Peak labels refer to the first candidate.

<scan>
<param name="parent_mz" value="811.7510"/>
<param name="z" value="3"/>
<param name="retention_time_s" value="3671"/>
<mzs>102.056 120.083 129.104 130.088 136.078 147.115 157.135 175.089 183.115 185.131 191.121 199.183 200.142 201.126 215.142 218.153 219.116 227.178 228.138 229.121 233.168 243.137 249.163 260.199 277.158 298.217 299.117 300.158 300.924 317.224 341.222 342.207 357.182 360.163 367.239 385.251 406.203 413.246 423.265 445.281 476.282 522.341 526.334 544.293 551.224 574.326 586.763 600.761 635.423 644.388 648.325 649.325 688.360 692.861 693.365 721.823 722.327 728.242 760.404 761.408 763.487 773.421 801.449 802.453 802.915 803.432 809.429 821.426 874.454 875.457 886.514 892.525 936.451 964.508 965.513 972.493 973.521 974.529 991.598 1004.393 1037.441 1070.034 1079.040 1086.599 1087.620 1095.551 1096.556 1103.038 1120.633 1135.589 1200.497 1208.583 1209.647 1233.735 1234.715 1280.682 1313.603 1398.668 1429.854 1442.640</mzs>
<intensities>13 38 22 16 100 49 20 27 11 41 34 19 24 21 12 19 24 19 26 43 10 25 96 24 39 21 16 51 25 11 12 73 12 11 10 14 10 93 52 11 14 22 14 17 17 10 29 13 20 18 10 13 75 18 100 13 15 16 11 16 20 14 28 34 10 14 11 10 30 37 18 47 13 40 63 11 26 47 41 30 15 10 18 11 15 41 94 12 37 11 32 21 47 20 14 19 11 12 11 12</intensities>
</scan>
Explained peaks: 147.115 -> y1 | 260.199 -> y2 | 423.265 -> y3 | 522.341 -> y4 | 635.423 -> y5 | 763.487 -> y6 | 892.525 -> y7 | 991.598 -> y8 | 1120.633 -> y9 | 1233.735 -> y10 | 1429.854 -> y12 | 1079.040 -> y18++ | 1135.589 -> y19++ | 277.158 -> b2 | 406.203 -> b3 | 1004.393 -> b8 | 551.224 -> b9++ | 1200.497 -> b10 | 600.761 -> b10++ | 1313.603 -> b11 | 1442.640 -> b12 | 721.823 -> b12++ | 129.104 -> y1-H2O | 130.088 -> y1-NH3 | 1070.034 -> y18-H2O++ | 249.163 -> a2 | 341.222 -> internal-QLV | 357.182 -> internal-VEQ | 102.056 -> imm(E) | 136.078 -> imm(Y) | 722.327 -> b12++ iso1
Best match: YLEC[Carbamidomethyl]GEHDPVLEVEQLVYLK (99%)
Monoisotopic mass: 2432.1934 Da
Precursor error: +15.5 ppm
Backbone bonds with an ion: 15 of 19
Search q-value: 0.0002
Order not fixed by the main ion series: C4-D8
Likely interfering peptide: IDLAIMYLPDESIK/2 at m/z 810.93, with 229.121 -> b2 | 342.207 -> b3 | 413.246 -> b4 | 526.334 -> b5 | 688.360 -> y6 | 801.449 -> y7 | 964.508 -> y8 | 1095.551 -> y9

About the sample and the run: Experimental condition: material: bacterial cells; medium: meat simulation medium; time: exponential growth phase. Digestion: trypsin. Which instrument and fragmentation? Q Exactive HF-X and HCD.